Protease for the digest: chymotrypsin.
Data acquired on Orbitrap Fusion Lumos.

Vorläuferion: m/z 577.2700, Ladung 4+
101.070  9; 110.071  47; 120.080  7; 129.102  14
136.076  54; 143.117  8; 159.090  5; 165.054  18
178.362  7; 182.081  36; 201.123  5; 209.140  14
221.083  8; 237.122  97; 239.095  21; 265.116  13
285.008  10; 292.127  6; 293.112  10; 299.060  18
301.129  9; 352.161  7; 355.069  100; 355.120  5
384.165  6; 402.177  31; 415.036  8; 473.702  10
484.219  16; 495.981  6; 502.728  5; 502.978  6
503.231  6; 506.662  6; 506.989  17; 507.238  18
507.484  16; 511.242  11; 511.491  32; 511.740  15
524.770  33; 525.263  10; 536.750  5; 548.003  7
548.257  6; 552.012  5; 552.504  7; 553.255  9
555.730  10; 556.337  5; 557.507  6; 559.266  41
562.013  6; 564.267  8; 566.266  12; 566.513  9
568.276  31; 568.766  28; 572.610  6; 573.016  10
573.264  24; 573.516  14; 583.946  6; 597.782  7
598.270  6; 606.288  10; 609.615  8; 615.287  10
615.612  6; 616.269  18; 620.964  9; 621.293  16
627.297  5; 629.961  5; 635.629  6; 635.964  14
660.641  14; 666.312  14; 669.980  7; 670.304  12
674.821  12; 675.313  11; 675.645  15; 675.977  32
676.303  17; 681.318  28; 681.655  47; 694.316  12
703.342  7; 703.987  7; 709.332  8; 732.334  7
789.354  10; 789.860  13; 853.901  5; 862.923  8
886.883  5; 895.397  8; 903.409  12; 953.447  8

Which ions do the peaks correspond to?
182.081 (y1); 606.288 (y9(2+)); 674.821 (y10(2+)); 732.334 (y11(2+)); 789.354 (y12(2+)); 564.267 (y13(3+)); 903.409 (y14(2+)); 635.629 (y15(3+)); 681.318 (y16(3+)); 511.242 (y16(4+)); 265.116 (b2); 402.177 (b3); 616.269 (b5); 666.312 (b16(3+)); 292.127 (y2-H2O); 293.112 (y2-NH3); 597.782 (y9-NH3(2+)); 384.165 (b3-H2O); 237.122 (a2); 573.016 (p-NH3(4+)); 352.161 (int HVD); 101.070 (imm Q); 110.071 (imm H); 136.076 (imm Y); 159.090 (imm W); 573.264 (p-NH3(4+) 13C); 573.516 (p-NH3(4+) 13C2); 681.655 (y16(3+) 13C); 789.860 (y12(2+) 13C)

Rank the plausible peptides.
TYHVDINDHDWTRKSQQY
Estimated probability: 99%
Not ruled out: n/a